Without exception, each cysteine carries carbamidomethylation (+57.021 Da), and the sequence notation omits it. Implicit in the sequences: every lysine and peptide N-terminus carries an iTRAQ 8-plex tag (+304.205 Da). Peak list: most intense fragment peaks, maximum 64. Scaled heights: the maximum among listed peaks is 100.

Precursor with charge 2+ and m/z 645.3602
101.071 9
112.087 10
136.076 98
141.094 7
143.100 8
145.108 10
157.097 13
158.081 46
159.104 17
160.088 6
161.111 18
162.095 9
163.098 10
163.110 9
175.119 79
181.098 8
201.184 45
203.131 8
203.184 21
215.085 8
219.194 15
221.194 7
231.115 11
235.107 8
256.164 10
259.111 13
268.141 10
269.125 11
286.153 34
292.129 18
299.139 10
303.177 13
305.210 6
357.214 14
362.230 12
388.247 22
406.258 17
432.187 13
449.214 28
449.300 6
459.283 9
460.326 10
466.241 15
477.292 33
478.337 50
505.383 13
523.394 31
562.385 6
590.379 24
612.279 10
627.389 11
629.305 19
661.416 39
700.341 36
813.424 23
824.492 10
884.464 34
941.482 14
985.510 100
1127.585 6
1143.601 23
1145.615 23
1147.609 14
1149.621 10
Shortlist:
1) TAIAYYQR	very high
Formula: C52[13C]7H92N15[15N]O16
Calculated monoisotopic mass: 1288.7082 Da
Precursor mass error: -1.9 ppm
Share of listed intensity explained: 46%
Bonds covered: 7 of 7
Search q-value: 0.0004
Source protein: Uncharacterized protein (PTTT1_LOCUS5315, A0A8J9T5T2)
Residues: 104-111
Organism: Phaeodactylum tricornutum
Marked peaks:
ion	m/z
imm. Q	101.071
imm. R-NH3	112.087
imm. Y	136.076
y1	175.119
internal AY	235.107
internal AIA	256.164
y2-NH3	286.153
internal YQ	292.129
y2	303.177
tag ion	305.210
b1	406.258
y3-NH3	449.214
a2	449.300
b2-H2O	459.283
y3	466.241
b2	477.292
a3	562.385
b3	590.379
y4-NH3	612.279
y4	629.305
b4	661.416
y5	700.341
y6	813.424
b5	824.492
y7	884.464

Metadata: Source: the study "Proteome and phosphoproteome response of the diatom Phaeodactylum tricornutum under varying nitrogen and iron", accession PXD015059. The sample is from Phaeodactylum tricornutum. The sample: material: cells. Digestion enzyme: trypsin. Spectrometer: LTQ Orbitrap Velos.